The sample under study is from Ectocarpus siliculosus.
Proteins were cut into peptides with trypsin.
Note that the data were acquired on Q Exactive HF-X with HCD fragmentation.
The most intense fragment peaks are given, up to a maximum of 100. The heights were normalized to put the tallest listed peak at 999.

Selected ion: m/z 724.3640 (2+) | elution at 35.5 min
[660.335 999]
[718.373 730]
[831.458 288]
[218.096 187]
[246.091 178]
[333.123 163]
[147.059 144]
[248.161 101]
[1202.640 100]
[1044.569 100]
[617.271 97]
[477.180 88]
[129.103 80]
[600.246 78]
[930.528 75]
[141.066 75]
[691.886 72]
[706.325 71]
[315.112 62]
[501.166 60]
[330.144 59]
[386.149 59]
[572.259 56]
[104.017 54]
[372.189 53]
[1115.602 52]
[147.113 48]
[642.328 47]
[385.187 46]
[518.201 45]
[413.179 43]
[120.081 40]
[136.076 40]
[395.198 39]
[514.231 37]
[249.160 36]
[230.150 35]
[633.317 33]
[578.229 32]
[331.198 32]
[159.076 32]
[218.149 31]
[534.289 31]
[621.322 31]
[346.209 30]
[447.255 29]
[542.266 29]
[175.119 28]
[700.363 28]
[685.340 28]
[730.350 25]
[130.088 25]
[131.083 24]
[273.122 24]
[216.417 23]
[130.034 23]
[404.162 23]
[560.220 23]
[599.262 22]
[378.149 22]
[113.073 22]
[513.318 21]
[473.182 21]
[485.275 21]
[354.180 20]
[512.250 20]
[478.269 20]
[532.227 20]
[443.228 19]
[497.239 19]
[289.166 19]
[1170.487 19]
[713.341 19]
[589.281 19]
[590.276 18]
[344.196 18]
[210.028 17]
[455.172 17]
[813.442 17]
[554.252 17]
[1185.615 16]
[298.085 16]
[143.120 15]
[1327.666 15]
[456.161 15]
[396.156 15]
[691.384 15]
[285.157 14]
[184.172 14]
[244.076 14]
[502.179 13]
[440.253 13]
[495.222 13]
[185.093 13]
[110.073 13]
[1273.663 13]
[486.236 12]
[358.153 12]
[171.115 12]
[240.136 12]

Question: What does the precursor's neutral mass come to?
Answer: 1446.713 Da, the result of (m/z minus 1.00728) times 2.

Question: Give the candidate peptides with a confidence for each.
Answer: {"C[Propionamide]ASANVIPSSTGAAK": 0.90}

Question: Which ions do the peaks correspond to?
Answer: y1-H2O = 129.103; y1-NH3 = 130.088; AS-CO internal = 131.083; AS-H2O internal = 141.066; a1 = 147.059; y1 = 147.113; AS internal = 159.076; PS internal = 185.093; a2 = 218.096; y2 = 218.149; b2 = 246.091; ANV internal = 285.157; b3-H2O = 315.112; b3 = 333.123; y4 = 346.209; SANV internal = 372.189; b4-H2O = 386.149; b4 = 404.162; y5 = 447.255; b5 = 518.201; y6 = 534.289; a6 = 589.281; b6-H2O = 599.262; b6-NH3 = 600.246; b6 = 617.271; y7 = 621.322; y8-H2O = 700.363; y8 = 718.373; b7 = 730.350; y9-H2O = 813.442; y9 = 831.458; y10 = 930.528; y11 = 1044.569; y12 = 1115.602; y13-NH3 = 1185.615; y13 = 1202.640; y14 = 1273.663

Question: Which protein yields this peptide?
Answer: Glyceraldehyde 3-phosphate dehydrogenase alternative name: imm downregulated 12 (GAP, D7FMT2), residues 178 to 192.

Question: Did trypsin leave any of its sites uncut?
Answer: Zero.